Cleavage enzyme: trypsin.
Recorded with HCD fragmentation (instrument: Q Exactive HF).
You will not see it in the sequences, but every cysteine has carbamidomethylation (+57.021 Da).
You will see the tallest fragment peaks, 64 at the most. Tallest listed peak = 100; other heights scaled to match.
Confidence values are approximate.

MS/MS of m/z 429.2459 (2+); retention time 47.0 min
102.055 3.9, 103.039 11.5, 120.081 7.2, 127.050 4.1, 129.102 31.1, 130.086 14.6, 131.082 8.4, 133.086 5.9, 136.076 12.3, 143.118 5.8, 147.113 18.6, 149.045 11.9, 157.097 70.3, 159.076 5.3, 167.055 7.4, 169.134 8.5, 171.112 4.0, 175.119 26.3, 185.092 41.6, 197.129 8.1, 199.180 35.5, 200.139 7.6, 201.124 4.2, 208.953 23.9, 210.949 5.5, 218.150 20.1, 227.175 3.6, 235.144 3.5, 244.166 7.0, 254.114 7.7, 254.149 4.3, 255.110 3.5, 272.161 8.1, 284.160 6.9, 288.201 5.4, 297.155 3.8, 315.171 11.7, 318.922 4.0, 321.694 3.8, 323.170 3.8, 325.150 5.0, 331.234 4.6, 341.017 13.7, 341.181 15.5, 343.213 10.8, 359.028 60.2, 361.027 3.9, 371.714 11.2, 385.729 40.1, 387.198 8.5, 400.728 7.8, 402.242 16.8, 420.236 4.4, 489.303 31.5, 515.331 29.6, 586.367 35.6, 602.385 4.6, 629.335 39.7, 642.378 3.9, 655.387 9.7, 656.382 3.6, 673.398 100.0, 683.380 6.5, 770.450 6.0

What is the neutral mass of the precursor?
856.477 Da, found by subtracting 1.00728 from the m/z and multiplying the difference by 2.

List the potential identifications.
SPSALNLR
Certainty: near certain
Alternatives: none found

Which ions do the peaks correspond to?
131.082: SA-CO internal
157.097: a2
159.076: SA internal
175.119: y1
185.092: b2
254.114: b3-H2O
254.149: SAL-H2O internal
272.161: SAL internal
288.201: y2
325.150: b4-H2O
385.729: y7++
402.242: y3
420.236: prec-H2O++
515.331: y4
586.367: y5
655.387: y6-H2O
673.398: y6
770.450: y7

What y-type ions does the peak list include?
y1, y2, y3, y4, y5, y6 and y7.

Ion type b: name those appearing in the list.
b2.

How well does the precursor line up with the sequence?
Taking 429.2456 as the calculated m/z, the error equals +0.7 ppm.

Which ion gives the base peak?
m/z 673.398 represents y6, namely the last 6 residues (SALNLR), charge 1+.